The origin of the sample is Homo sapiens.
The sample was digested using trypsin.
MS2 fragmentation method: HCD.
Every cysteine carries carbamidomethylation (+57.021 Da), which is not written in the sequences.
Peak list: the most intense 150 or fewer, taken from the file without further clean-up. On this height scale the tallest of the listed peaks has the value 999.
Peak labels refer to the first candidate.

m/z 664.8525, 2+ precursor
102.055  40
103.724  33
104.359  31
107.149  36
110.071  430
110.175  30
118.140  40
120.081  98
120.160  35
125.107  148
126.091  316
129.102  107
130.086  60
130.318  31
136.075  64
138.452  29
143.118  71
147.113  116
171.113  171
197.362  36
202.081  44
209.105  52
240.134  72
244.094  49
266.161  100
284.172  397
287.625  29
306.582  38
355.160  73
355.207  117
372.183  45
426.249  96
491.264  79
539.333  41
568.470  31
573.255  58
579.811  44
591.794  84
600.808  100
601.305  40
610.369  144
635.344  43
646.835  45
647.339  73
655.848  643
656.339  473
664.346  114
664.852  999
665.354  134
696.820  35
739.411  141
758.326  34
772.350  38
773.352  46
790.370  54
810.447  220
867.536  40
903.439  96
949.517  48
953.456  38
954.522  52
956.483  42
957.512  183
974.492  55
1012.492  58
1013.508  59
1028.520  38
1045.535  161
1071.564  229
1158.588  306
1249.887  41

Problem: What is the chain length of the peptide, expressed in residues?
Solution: A total of 12 residues.

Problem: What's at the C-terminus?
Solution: It is lysine (K).

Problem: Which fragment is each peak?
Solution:
immonium E	102.055
immonium H	110.071
immonium F	120.081
y1-H2O	129.102
y1-NH3	130.086
a1	143.118
y1	147.113
b1	171.113
int. SN	202.081
int. AH	209.105
b2-H2O	240.134
y2-H2O	266.161
y2	284.172
b3-NH3	355.160
y3	355.207
b3	372.183
y4	426.249
y5	539.333
b11^2	591.794
y6	610.369
parent-H2O^2	655.848
parent-NH3^2	656.339
parent^2	664.852
parent^2 M+1	665.354
y7	739.411
b7-H2O	772.350
b7-NH3	773.352
b7	790.370
y8	810.447
b8	903.439
b9-H2O	956.483
y9	957.512
b9	974.492
b10-NH3	1028.520
b10	1045.535
y10	1071.564
y11	1158.588

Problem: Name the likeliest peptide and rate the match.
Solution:
1. (+42.01)-KSNFAEALAAHK (confidence 0.99)

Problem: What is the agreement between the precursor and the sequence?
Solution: Theory gives m/z 664.8515; the error is then +1.5 ppm.

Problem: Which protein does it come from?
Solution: Protein disulfide-isomerase (P4HB, P07237), residues 31 to 42.

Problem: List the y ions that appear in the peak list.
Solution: y1, y2, y3, y4, y5, y6, y7, y8, y9, y10 and y11.